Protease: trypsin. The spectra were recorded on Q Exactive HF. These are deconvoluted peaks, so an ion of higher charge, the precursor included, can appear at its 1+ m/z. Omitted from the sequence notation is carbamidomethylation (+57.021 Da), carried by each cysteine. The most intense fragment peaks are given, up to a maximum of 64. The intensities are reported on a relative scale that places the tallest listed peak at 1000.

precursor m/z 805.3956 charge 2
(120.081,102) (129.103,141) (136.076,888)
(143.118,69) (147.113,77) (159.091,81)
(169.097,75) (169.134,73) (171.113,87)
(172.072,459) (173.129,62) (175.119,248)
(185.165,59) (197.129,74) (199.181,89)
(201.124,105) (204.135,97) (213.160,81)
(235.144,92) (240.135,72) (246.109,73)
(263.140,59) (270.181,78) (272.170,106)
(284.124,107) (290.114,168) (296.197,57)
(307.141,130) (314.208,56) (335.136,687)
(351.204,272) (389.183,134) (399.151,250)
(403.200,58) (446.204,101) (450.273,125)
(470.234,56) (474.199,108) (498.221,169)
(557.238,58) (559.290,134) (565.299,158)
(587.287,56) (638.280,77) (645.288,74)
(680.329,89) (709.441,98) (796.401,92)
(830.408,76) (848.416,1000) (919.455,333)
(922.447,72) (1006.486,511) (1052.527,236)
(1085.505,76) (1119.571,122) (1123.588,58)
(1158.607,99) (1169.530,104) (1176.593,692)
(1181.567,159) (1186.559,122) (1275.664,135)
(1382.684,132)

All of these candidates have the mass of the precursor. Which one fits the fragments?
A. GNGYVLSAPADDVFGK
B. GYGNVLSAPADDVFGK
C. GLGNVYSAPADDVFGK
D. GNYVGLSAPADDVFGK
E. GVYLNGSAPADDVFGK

Best fit: D
Matched fragment ions of the b and y series: 11 for A, 10 for B, 12 for C, 14 for D and 9 for E.

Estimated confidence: firm, 99%
Peak assignments:
| m/z | ion |
|---|---|
| 120.081 | imm. F |
| 129.103 | y1-H2O |
| 136.076 | imm. Y |
| 143.118 | int. GL-CO |
| 147.113 | y1 |
| 169.097 | int. AP |
| 171.113 | int. GL |
| 172.072 | b2 |
| 173.129 | int. LS-CO |
| 201.124 | int. LS |
| 204.135 | y2 |
| 235.144 | int. YV-CO |
| 240.135 | int. APA |
| 263.140 | int. YV |
| 270.181 | int. VGL |
| 284.124 | int. PAD |
| 307.141 | a3 |
| 335.136 | b3 |
| 351.204 | y3 |
| 399.151 | int. PADD |
| 450.273 | y4 |
| 474.199 | b5-NH3 |
| 498.221 | int. PADDV |
| 565.299 | y5 |
| 587.287 | b6-NH3 |
| 645.288 | int. PADDVF |
| 680.329 | y6 |
| 796.401 | p-H2O 2+ |
| 830.408 | y8-H2O |
| 848.416 | y8 |
| 919.455 | y9 |
| 1006.486 | y10 |
| 1119.571 | y11 |
| 1176.593 | y12 |
| 1275.664 | y13 |